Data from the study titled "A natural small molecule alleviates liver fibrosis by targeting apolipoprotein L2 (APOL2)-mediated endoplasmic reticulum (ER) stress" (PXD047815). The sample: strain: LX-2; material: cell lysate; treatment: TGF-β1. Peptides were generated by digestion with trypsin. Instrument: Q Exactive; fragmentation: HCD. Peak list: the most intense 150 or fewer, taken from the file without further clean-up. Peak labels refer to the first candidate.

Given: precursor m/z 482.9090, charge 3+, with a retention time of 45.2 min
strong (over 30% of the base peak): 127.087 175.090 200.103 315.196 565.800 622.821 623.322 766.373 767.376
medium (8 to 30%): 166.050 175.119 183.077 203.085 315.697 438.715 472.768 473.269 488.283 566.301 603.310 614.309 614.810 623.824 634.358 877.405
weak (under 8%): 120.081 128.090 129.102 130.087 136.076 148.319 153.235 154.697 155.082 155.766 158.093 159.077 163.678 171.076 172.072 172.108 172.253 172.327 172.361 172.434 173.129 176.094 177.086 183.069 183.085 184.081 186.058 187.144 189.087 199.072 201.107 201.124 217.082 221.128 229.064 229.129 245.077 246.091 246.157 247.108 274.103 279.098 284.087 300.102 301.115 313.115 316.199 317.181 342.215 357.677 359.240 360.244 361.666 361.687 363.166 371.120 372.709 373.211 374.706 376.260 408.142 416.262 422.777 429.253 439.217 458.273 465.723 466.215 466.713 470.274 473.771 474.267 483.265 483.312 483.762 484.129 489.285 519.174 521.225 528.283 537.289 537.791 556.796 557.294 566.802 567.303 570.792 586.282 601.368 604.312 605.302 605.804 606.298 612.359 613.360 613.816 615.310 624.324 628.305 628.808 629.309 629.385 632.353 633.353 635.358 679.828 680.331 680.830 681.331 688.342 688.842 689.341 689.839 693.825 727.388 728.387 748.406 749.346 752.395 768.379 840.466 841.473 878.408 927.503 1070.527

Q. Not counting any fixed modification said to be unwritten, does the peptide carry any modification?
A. No, none.

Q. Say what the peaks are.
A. [(175.119, "y1 +R"), (416.262, "y3 +QI"), (629.385, "y5 +GR"), (315.196, "y5^2"), (372.709, "y6^2 +D"), (429.253, "y7^2 +L"), (472.768, "y8^2 +S"), (537.289, "y9^2 +E"), (565.800, "y10^2 +G"), (622.821, "y11^2 +N"), (688.342, "y12^2 +M"), (203.085, "b2 +AM"), (158.093, "y1-17"), (612.359, "y5-17"), (727.388, "y6-17"), (840.466, "y7-17"), (927.503, "y8-17"), (528.283, "y9-18^2"), (556.796, "y10-18^2"), (613.816, "y11-18^2"), (614.309, "y11-17^2"), (679.828, "y12-17^2"), (300.102, "b3-17"), (175.090, "a2"), (172.072, "int. NG"), (173.129, "int. SL-28"), (189.087, "int. ES-28"), (199.072, "int. ES-18"), (201.124, "int. SL"), (217.082, "int. ES"), (246.091, "int. MN"), (274.103, "int. GES"), (301.115, "int. NGE"), (176.094, "a2 M+1"), (315.697, "y5^2 M+1"), (316.199, "y5^2 M+2"), (473.269, "y8^2 M+1"), (473.771, "y8^2 M+2"), (537.791, "y9^2 M+1"), (557.294, "y10-18^2 M+1"), (566.301, "y10^2 M+1"), (566.802, "y10^2 M+2"), (567.303, "y10^2 M+3"), (613.360, "y5-17 M+1"), (614.810, "y11-17^2 M+1"), (615.310, "y11-17^2 M+2"), (623.322, "y11^2 M+1"), (623.824, "y11^2 M+2"), (624.324, "y11^2 M+3"), (680.331, "y12-17^2 M+1"), (680.830, "y12-17^2 M+2"), (681.331, "y12-17^2 M+3"), (688.842, "y12^2 M+1"), (689.341, "y12^2 M+2"), (728.387, "y6-17 M+1"), (841.473, "y7-17 M+1")]

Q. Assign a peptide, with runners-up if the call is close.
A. AMNGESLDGRQIR
Chance of being right: 99%